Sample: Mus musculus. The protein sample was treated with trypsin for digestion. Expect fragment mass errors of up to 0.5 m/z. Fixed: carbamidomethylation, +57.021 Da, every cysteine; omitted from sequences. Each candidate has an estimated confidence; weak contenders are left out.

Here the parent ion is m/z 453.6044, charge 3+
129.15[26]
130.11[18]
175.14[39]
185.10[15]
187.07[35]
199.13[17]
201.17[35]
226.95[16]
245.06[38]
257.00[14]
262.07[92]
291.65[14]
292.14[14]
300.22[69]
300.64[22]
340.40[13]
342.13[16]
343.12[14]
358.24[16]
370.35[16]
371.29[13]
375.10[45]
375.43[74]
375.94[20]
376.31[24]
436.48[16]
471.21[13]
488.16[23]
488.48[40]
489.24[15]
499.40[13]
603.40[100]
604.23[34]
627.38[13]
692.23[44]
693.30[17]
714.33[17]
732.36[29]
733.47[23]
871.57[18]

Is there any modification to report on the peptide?
None to report.

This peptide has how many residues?
12 amino acid residues.

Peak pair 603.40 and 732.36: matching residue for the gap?
Observed 128.96, residue mass 129.04, matched to glutamate (E).

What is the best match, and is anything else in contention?
KKITGVEDIISR - very strong

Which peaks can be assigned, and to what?
129.15: b2^2, 175.14: y1, 245.06: y4^2 or y2-NH3, 262.07: y2, 370.35: b3, 375.43: y3, 436.48: b8^2, 471.21: b4 or y4-NH3, 488.48: y4, 603.40: y5, 604.23: y5 13C, 627.38: b6, 732.36: y6, 871.57: b8

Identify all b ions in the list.
b2, b3, b6 and b8.

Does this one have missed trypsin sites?
2: after K1 and K2.